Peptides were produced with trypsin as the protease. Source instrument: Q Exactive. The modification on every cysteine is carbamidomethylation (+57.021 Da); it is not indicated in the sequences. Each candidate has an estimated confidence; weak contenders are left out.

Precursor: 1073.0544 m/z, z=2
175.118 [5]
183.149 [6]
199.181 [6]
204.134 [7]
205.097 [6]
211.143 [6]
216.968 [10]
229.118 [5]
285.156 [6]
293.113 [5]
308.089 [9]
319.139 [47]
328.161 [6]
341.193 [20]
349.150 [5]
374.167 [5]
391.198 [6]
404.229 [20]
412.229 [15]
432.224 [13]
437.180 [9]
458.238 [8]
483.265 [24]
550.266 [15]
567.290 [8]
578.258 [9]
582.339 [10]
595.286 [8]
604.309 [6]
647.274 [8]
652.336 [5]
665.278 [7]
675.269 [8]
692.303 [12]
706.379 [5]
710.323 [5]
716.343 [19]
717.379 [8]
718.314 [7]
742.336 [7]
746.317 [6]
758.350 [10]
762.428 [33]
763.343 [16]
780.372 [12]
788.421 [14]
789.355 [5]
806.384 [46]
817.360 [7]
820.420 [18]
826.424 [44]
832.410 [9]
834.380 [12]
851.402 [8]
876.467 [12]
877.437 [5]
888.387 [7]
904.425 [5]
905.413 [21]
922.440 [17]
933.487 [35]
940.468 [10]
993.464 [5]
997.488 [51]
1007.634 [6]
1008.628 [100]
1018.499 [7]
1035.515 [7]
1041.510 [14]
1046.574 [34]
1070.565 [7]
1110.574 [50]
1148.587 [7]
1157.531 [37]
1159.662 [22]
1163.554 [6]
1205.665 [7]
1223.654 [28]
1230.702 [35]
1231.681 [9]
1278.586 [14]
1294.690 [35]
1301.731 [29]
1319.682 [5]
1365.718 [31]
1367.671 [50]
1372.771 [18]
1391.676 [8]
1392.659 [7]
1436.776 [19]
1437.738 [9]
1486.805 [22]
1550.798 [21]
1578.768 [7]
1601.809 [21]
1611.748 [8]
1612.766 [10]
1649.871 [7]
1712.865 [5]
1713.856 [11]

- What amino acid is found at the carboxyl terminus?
  Lysine (K).

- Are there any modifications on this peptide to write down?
  Yes, the following: oxidation on M15.

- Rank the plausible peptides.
  FGNLYNAAAILGNPM[Oxidation]VAAHGK - firm

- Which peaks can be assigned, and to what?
  y2	204.13
b2	205.10
internal GNL	285.16
b3	319.14
internal NAAA	328.16
y3	341.19
internal YNA	349.15
internal NLY	391.20
a4	404.23
y4	412.23
b4	432.22
y5	483.27
a5	567.29
b5-17	578.26
y6	582.34
b5	595.29
b6-17	692.30
y8-64	762.43
b7-17	763.34
b7	780.37
y8	826.42
b8-17	834.38
b8	851.40
y9-64	876.47
b9-18	904.43
b9-17	905.41
b9	922.44
y10-64	933.49
y9	940.47
y10	997.49
b10-17	1018.50
b10	1035.52
y11-64	1046.57
y11	1110.57
y12-64	1159.66
y12	1223.65
y13	1294.69
y14-64	1301.73
b13	1319.68
y14	1365.72
y15-64	1372.77
y15	1436.78
y16-64	1486.81
y16	1550.80
y17-64	1649.87
y17	1713.86

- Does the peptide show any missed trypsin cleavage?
  Zero missed sites.

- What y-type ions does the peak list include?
  y2, y3, y4, y5, y6, y8, y9, y10, y11, y12, y13, y14, y15, y16 and y17.

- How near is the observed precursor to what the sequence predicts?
  The error is +4.9 ppm, given a calculated m/z of 1073.0491.

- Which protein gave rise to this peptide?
  Embryonic 1 beta-globin (hbbe1.3, O93548), residues 46 to 66.